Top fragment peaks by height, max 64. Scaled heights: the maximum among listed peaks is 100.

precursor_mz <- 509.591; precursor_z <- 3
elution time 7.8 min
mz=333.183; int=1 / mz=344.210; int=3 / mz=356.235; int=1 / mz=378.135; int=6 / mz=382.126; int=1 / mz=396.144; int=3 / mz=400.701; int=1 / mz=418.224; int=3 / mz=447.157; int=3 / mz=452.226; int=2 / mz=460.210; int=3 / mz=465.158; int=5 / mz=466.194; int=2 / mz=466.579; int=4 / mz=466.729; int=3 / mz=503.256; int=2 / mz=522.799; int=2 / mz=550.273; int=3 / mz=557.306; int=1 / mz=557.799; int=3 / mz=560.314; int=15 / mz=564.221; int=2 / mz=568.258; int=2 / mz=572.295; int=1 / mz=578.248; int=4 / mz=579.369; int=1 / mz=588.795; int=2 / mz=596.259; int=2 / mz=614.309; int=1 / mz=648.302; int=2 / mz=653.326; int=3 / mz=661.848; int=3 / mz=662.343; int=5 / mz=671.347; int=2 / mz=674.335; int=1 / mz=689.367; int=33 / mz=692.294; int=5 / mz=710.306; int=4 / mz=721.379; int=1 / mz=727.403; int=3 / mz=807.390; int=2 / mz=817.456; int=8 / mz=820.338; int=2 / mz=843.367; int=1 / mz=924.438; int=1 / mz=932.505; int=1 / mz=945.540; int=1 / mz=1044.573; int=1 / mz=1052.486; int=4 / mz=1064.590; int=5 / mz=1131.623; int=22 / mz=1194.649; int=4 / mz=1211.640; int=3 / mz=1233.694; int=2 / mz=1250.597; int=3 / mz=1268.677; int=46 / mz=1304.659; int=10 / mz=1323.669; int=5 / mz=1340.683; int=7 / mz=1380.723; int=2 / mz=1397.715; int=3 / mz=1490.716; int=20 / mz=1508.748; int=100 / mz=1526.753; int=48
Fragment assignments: 333.183 y2; 560.314 y4; 689.367 y5; 817.456 y6; 1044.573 y8; 522.799 y8++; 1131.623 y9; 1268.677 y10; 1397.715 y11; 466.579 y11+++; 396.144 b3; 596.259 b5; 710.306 b6; 661.848 b11++; 671.347 y5-H2O; 557.306 y9-H2O++; 557.799 y9-NH3++; 1380.723 y11-NH3; 378.135 b3-H2O; 465.158 b4-H2O; 578.248 b5-H2O; 692.294 b6-H2O; 588.795 b10-H2O++; 1304.659 b11-H2O; 653.326 b11-NH3++; 1526.753 precursor; 356.235 internal-ARK; 452.226 internal-HSLN
Candidates:
- EEHSLNKEARKW (99%)
PTMs: none
Monoisotopic mass: 1525.7637 Da
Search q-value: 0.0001
Source protein: F-BAR and double SH3 domains protein 2 (FCHSD2, O94868)
Location: 320-331
Neutral mass: 1525.751 Da

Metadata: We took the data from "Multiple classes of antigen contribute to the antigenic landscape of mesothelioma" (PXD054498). The sample comes from Homo sapiens. Sample conditions: material: pleural effusion cells; clinical group: epithelioid malignant pleural mesothelioma; extract: HLA class I peptides (W6/32 immunoprecipitation). The spectra come from peptides that were not subjected to protease digestion. For these measurements the instrument was Bruker Daltonics timsTOF series.